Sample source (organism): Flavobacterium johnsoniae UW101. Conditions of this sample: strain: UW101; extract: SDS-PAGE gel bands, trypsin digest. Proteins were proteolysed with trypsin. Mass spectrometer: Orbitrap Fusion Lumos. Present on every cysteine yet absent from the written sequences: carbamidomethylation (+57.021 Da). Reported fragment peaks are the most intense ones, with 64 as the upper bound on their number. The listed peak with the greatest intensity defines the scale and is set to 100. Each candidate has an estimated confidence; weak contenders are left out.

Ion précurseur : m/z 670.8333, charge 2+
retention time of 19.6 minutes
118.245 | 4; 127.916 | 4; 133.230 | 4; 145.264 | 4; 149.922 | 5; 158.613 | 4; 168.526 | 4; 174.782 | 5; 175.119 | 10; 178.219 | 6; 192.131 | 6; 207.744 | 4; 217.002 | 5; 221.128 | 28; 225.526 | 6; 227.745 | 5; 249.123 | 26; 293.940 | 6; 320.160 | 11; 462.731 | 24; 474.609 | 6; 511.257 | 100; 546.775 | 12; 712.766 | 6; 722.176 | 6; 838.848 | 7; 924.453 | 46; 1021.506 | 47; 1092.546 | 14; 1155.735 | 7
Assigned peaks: {"y1": 175.119, "y7": 924.453, "y7++": 462.731, "y8": 1021.506, "y8++": 511.257, "y9": 1092.546, "y9++": 546.775, "b2": 249.123, "b3": 320.160, "a2": 221.128}
Likeliest peptide: TFAPPEEEKHR
Reliability: 90%
Also possible: -
Modifications: none
Calculated monoisotopic mass: 1339.6521 Da
Error: -0.0 ppm
Intensity explained: 76%
Bonds covered: 4 of 10
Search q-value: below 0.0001
Protein: T9SS C-terminal target domain-containing protein (Fjoh_3818, A5FD96)
Location: 46-56
Organism: Flavobacterium johnsoniae
Precursor neutral mass: 1339.652 Da
Order not fixed by the main ion series: T1-F2, P5-H10